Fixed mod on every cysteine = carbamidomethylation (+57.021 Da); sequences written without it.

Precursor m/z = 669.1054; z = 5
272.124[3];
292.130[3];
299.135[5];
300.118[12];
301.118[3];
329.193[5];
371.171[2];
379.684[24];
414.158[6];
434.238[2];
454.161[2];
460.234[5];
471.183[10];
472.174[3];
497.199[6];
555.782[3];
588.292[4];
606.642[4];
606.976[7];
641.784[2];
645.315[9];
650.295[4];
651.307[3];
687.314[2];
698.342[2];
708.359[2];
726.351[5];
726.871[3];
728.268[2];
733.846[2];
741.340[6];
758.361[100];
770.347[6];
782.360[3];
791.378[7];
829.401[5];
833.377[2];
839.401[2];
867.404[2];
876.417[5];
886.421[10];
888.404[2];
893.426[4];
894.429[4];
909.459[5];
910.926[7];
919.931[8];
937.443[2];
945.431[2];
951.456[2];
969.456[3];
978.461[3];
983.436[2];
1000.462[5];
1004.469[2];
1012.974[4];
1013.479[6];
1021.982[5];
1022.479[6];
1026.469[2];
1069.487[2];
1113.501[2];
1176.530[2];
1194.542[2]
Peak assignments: 292.13: b3 | 299.14: P[+15.9949]GQ internal | 300.12: GEP[+15.9949] internal | 329.19: y3 | 371.17: y7-17^2+ | 379.68: y7^2+ | 460.23: y4 | 471.18: P[+15.9949]GENG internal | 588.29: y5 | 641.78: y13-17^2+ | 645.32: y6 | 650.30: y13^2+ | 651.31: b15^2+ | 687.31: b8-18 | 741.34: y7-17 | 758.36: y7 | 829.40: y8 | 886.42: y9 | 893.43: b20^2+ | 969.46: b22-18^2+ | 978.46: b22^2+ | 983.44: y10-17 | 1000.46: y10 | 1012.97: b23-18^2+ | 1013.48: b23-18^2+ M+1 | 1021.98: b23^2+ | 1022.48: b23^2+ M+1 | 1069.49: b24-18^2+
Call: GFSGLDGAKGDAGPAGP[+15.9949]KGEP[+15.9949]GSP[+15.9949]GENGAP[+15.9949]GQMGPR
Est. probability: 25%
Could also be: GFSGLDGAKGDAGP[+15.9949]AGPKGEP[+15.9949]GSP[+15.9949]GENGAP[+15.9949]GQMGPR (confidence 10%)
Localization is not certain.
Measured neutral mass: 3340.491 Da

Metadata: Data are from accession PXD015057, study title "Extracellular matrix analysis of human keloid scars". This one is from Homo sapiens. Experimental condition: material: dermis (de-epithelialized skin); extract: 4 M guanidine hydrochloride (integral ECM fraction). Proteolysis: trypsin. Note that the instrument was Q Exactive.